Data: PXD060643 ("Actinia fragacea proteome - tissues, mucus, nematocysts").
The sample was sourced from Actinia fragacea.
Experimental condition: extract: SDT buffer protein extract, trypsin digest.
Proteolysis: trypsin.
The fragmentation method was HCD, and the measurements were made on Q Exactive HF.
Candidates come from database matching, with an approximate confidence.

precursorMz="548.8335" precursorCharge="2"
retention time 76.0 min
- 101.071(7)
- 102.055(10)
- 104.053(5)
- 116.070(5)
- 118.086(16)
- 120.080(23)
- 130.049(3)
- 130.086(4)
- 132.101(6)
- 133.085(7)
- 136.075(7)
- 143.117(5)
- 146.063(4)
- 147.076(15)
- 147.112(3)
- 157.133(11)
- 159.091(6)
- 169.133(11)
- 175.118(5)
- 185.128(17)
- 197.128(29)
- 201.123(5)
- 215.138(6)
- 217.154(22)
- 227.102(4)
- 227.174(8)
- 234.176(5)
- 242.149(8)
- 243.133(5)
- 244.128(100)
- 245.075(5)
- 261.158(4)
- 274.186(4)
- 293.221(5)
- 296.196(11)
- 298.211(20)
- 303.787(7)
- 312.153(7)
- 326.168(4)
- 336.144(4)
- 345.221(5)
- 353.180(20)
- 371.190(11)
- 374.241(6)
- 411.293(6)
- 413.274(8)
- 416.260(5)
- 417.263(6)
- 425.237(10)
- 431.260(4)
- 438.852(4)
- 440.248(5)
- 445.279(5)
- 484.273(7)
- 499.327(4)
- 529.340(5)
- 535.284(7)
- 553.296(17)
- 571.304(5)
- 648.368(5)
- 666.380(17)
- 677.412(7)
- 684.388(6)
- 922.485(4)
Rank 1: ELQLSIPVVV
How sure: confident, 99%
Formula: C51H89N11O15 | Calculated monoisotopic mass: 1095.6540 Da | Matched intensity: 30% | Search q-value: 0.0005 | Protein match: Succinate--CoA ligase [ADP-forming] subunit beta, mitochondrial (LOC116286396, A0A6P8GWZ0) | Termini: one end was not made by the enzyme | Residues the ladder does not order: E1-L2, P7-V8
Fragment matches:
| m/z | ion |
|---|---|
| 101.07 | immonium Q |
| 102.06 | a(1) |
| 118.09 | y(1) |
| 215.14 | a(2) |
| 217.15 | y(2) |
| 243.13 | b(2) |
| 296.20 | internal PVV |
| 298.21 | y(3)-H2O |
| 353.18 | b(3)-H2O |
| 371.19 | b(3) |
| 413.27 | y(4) |
| 484.27 | b(4) |
| 553.30 | b(5)-H2O |
| 571.30 | b(5) |
| 666.38 | b(6)-H2O |
| 684.39 | b(6) |